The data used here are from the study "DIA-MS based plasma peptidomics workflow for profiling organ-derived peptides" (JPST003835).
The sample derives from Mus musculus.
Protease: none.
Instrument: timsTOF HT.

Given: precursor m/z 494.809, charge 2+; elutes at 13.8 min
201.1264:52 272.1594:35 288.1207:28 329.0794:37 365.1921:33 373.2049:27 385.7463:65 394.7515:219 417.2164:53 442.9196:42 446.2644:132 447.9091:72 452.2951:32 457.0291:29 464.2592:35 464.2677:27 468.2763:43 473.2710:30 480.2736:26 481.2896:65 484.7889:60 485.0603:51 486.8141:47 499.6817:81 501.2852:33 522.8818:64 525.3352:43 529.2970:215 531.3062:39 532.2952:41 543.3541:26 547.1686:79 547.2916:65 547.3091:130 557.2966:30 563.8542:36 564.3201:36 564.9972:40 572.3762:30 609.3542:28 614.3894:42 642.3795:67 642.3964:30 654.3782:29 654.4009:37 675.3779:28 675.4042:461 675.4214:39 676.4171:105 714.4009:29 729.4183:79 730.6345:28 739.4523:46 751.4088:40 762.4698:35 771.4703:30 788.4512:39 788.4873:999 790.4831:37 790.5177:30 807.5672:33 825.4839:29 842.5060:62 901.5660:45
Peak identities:
- b2, 201.1264
- internal-TEG, 288.1207
- y7-H2O++, 385.7463
- y7++, 394.7515
- y4, 446.2644
- b5-H2O, 525.3352
- y5-H2O, 529.2970
- b5, 543.3541
- y5, 547.3091
- b6-H2O, 654.3782
- y6, 675.4042
- b7, 729.4183
- y7-NH3, 771.4703
- y7, 788.4873
- b8-NH3, 825.4839
- b8, 842.5060
- y8, 901.5660
Best match: SILKTEGLK, firm, 99%
Mods: none
Chemical formula: C44H81N11O14
Intensity explained: 57%
Backbone bonds with an ion: 7 of 8
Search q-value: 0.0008
Species: Mus musculus